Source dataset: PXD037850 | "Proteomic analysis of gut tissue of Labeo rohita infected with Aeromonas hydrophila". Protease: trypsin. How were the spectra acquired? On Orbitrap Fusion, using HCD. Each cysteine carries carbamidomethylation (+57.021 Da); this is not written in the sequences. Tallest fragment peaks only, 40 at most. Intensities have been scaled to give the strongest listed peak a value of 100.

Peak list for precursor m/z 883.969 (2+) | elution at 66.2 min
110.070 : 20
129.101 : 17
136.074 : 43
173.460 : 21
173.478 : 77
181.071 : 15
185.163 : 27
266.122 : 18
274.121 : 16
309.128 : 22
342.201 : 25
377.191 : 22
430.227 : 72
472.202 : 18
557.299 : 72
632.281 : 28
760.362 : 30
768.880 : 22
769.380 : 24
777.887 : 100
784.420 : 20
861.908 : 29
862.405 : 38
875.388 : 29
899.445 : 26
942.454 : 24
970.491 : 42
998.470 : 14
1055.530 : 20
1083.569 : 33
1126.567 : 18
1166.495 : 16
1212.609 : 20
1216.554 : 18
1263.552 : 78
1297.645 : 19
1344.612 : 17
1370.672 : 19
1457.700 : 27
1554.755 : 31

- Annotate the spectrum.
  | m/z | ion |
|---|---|
| 557.30 | y5 |
| 784.42 | y7 +NL |
| 899.45 | y8 +D |
| 970.49 | y9 +A |
| 1083.57 | y10 +L |
| 1212.61 | y11 +E |
| 1370.67 | y13 +GT |
| 1457.70 | y14 +S |
| 1554.76 | y15 +P |
| 777.89 | y15^2 |
| 768.88 | y15-H2O^2 |
| 769.38 | y15-NH3^2 |
| 185.16 | a2 |

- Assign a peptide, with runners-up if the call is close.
  VIPSGTELADNLPTSPR (confident)